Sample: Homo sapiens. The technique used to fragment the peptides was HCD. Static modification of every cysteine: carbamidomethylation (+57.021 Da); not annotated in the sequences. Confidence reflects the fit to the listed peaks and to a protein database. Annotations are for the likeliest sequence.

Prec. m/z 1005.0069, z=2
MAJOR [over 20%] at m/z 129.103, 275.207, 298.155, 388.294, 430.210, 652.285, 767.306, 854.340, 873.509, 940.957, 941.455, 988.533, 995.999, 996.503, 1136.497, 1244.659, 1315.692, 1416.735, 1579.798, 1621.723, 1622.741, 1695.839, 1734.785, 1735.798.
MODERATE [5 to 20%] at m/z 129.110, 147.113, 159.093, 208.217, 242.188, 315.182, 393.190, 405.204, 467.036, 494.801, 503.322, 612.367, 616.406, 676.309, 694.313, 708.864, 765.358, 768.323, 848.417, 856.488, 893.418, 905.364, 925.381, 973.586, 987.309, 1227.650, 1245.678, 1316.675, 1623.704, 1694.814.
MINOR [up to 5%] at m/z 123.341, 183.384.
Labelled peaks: 147.113 (y1) | 275.207 (y2) | 388.294 (y3) | 503.322 (y4) | 616.406 (y5) | 873.509 (y7) | 988.533 (y8) | 1244.659 (y10) | 1315.692 (y11) | 1416.735 (y12) | 708.864 (y12 2+) | 1579.798 (y13) | 1694.814 (y14) | 940.957 (y15 2+) | 315.182 (b2) | 430.210 (b3) | 694.313 (b5) | 765.358 (b6) | 893.418 (b7) | 1136.497 (b9) | 1621.723 (b13) | 1734.785 (b14) | 129.103 (y1-H2O) | 856.488 (y7-NH3) | 298.155 (b2-NH3) | 676.309 (b5-H2O) | 995.999 (precursor-H2O 2+) | 996.503 (precursor-NH3 2+) | 242.188 (internal IK) | 159.093 (imm. W) | 941.455 (y15 2+ iso1) | 1735.798 (b14 iso1)
Possible peptides:
1. KWDYTAQQDQELDIKK: 0.99
Error: +4.5 ppm; Explained intensity: 70%; Protein: Cytoplasmic protein NCK2 (NCK2, O43639); Residues: 10-25; Order not fixed by the main ion series: Q10-E11